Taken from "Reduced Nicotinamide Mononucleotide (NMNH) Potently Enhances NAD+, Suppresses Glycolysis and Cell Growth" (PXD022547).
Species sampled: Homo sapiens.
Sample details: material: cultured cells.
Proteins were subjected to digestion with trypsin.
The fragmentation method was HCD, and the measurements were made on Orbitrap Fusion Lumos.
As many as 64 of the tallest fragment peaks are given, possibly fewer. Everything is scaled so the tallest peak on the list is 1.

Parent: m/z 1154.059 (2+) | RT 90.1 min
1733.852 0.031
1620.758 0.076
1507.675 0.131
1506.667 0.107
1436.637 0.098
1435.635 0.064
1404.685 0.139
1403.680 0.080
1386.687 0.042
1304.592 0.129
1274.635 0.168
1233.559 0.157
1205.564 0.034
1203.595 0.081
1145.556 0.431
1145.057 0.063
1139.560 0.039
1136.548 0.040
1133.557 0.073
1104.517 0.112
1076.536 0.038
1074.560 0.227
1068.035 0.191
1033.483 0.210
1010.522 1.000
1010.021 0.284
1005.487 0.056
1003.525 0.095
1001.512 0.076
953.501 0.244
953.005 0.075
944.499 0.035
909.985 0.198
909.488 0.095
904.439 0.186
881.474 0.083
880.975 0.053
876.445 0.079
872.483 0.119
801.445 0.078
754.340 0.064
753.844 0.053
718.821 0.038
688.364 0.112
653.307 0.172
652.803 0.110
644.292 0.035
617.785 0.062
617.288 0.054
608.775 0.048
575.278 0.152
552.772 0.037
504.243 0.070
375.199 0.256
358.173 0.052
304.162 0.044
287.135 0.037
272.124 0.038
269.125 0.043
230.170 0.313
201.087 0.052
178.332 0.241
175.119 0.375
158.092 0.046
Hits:
#1 [Acetyl]-MDNSGK[TMT6plex]EAEAMALLAEAER, 99%
Mods: acetylation on the N-terminus and a TMT 6/10/11-plex tag on K6 | Matched intensity: 71% | Cleavages seen: 17 of 18 | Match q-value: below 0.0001 | Protein: Alpha-soluble NSF attachment protein (NAPA, P54920) | Position in protein: 1-19 | Protein's organism: Homo sapiens | Precursor neutral mass: 2306.103 Da | Order taken from the database: M1-D2
What each peak is: 158.092 is y1-NH3+; 175.119 is y1+; 201.087 is int. EA; 230.170 is intact tag; 272.124 is int. AEA; 287.135 is y2-NH3+; 304.162 is y2+; 358.173 is y3-NH3+; 375.199 is y3+; 504.243 is y4+; 575.278 is y5+; 608.775 is b9-NH3++; 617.288 is b9++; 617.785 is b9++ isotope; 644.292 is b10-NH3++; 652.803 is b10++; 653.307 is b10++ isotope; 688.364 is y6+; 753.844 is b12++; 754.340 is b12++ isotope; 801.445 is y7+; 872.483 is y8+; 876.445 is a6+; 880.975 is y14++; 881.474 is y14++ isotope; 904.439 is b6+; 909.488 is y15++; 909.985 is y15++ isotope; 953.005 is y16++; 1001.512 is y17-NH3++; 1003.525 is y9+; 1005.487 is a7+; 1010.021 is y17++; 1033.483 is b7+; 1074.560 is y10+; 1104.517 is b8+; 1145.057 is parent-H2O++; 1145.556 is parent-NH3++; 1203.595 is y11+; 1205.564 is a9+; 1233.559 is b9+; 1274.635 is y12+; 1304.592 is b10+; 1403.680 is y13+; 1435.635 is b11+; 1436.637 is b11+ isotope; 1506.667 is b12+; 1507.675 is b12+ isotope